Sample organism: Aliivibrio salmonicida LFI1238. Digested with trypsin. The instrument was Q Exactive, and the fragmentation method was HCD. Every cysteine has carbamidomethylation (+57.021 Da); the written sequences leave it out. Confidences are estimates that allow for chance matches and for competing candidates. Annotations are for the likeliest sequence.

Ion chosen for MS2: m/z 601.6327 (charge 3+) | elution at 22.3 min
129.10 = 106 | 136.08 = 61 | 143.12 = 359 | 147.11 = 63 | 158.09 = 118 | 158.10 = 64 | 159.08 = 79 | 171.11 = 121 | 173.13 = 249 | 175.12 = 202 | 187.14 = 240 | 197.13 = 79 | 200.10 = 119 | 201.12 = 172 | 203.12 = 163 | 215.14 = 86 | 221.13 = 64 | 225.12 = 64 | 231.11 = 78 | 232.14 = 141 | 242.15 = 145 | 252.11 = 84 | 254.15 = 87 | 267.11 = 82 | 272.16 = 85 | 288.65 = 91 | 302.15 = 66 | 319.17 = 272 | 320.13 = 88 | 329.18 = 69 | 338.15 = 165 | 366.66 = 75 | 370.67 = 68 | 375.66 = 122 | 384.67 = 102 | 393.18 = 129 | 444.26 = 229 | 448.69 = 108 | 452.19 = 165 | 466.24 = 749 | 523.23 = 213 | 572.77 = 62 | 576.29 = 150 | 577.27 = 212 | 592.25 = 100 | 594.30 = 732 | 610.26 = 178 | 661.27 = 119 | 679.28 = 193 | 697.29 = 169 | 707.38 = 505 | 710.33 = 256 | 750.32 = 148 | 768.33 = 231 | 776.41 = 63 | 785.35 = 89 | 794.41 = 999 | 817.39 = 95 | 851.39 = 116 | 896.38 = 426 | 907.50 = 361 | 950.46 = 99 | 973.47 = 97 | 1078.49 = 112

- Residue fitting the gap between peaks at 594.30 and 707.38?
  The spacing comes out at 113.08. That corresponds to leucine or isoleucine (L/I), residue mass 113.08.

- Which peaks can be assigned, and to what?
  175.12: y1
232.14: y2
319.17: y3
466.24: y4
594.30: y5
707.38: y6
794.41: y7
907.50: y8
338.15: b3
452.19: b4
523.23: b5
610.26: b6
697.29: b7
768.33: b8
384.67: b8 2+
896.38: b9
448.69: b9 2+
158.09: y1-NH3
302.15: y3-NH3
576.29: y5-H2O
577.27: y5-NH3
288.65: y5-H2O 2+
776.41: y7-H2O
320.13: b3-H2O
592.25: b6-H2O
679.28: b7-H2O
750.32: b8-H2O
375.66: b8-H2O 2+
1078.49: b11-H2O
159.08: int AS
173.13: int LS-CO
200.10: int AQ
201.12: int LS
242.15: int QL
252.11: int HN
267.11: int EH
329.18: int QLS

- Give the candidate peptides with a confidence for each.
  AEHNASSAQLSLQFSGR, 99%